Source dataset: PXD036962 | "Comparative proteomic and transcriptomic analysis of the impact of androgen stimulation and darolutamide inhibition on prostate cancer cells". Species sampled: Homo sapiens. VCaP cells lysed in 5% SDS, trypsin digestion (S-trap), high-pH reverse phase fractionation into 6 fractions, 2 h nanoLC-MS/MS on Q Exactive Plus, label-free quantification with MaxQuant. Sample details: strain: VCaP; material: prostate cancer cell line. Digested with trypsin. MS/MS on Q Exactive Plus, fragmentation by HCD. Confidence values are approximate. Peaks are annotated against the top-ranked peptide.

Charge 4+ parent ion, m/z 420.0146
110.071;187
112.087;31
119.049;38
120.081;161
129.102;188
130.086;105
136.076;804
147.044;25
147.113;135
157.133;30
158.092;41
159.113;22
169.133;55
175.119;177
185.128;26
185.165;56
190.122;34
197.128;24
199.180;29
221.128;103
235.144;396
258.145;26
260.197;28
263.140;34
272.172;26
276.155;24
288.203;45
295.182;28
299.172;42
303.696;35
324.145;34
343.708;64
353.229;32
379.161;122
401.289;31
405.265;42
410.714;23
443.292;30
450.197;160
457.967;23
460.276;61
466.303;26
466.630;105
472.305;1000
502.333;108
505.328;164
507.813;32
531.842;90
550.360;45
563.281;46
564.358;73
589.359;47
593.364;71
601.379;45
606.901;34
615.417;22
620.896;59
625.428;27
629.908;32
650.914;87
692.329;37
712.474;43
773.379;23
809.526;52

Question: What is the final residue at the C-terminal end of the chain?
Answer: Arginine, written R.

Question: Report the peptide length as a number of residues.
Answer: It contains 14 residues.

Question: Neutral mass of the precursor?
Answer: 1676.029 Da, obtained as 4 × (m/z − 1.00728).

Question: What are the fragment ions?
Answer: y1 +R at 175.119, y2 +L at 288.203, y3 +L at 401.289, y4 +T at 502.333, y5 +I at 615.417, y6 +P at 712.474, y7 +P at 809.526, y7++ at 405.265, y9++ +PR at 531.842, y12+++ +PVR at 472.305, y13+++ +V at 505.328, b2 +YV at 263.140, y1-NH3 at 158.092, y10-NH3++ at 601.379, y11-NH3++ at 650.914, a2 at 235.144, internal-VP-CO at 169.133, internal-VP at 197.128, internal-PVR at 353.229, Imm-R-NH3 at 112.087, Imm-Y at 136.076

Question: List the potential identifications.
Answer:
* YVPVRPRPPITLLR | 0.99

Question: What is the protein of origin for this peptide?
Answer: Histone deacetylase complex subunit SAP130 (SAP130, Q9H0E3), residues 888 to 901.